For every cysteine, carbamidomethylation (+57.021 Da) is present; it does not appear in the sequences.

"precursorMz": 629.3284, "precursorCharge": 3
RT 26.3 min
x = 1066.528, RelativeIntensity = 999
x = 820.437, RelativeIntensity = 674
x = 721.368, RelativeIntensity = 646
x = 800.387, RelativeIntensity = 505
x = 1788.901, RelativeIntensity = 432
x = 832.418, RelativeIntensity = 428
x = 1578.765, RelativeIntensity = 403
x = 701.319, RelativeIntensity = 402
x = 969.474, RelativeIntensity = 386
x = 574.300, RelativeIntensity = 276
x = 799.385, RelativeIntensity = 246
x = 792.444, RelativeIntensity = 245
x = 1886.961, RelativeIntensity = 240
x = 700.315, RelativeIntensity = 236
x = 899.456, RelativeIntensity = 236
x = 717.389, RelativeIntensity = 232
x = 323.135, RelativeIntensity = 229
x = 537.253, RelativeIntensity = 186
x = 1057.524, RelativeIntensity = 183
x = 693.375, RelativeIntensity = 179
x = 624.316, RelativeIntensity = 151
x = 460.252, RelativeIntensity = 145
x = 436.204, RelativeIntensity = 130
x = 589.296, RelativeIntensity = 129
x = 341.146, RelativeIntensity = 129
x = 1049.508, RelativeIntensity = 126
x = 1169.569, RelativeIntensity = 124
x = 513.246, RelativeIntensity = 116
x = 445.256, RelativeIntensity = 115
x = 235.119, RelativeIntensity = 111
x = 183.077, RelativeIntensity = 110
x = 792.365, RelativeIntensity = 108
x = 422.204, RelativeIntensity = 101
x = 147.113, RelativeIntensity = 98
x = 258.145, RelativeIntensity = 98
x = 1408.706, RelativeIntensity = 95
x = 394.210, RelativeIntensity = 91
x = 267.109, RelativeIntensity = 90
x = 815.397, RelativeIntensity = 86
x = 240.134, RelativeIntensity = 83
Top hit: PPLHEFVPHDKEGQQK
ID confidence: 90%
Modifications: none; Chemical formula: C85H128N24O25; Monoisotopic mass: 1884.9482 Da; Precursor error: +8.0 ppm; Backbone bonds with an ion: 12 of 15; Neutral mass: 1884.963 Da; Peptide ends: one end was not made by the enzyme
Marked peaks: 147.113 (y1), 235.119 (PH internal), 258.145 (y2-NH3), 267.109 (HE internal), 445.256 (b4), 460.252 (y4), 513.246 (HEFV internal), 574.300 (b5), 589.296 (y5), 624.316 (PLHEF internal), 693.375 (a6), 717.389 (y6), 721.368 (b6), 792.444 (a7), 815.397 (y7-NH3), 820.437 (b7), 832.418 (y7), 969.474 (y8), 1049.508 (y9-NH3), 1066.528 (y9), 1169.569 (b10), 1408.706 (b12-H2O), 1578.765 (y13), 1788.901 (y15)

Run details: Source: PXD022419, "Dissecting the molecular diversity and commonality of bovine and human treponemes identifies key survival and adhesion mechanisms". Sample details: organism: Treponema phagedenis; material: cell pellet. Protease: trypsin. Data were collected on Q Exactive.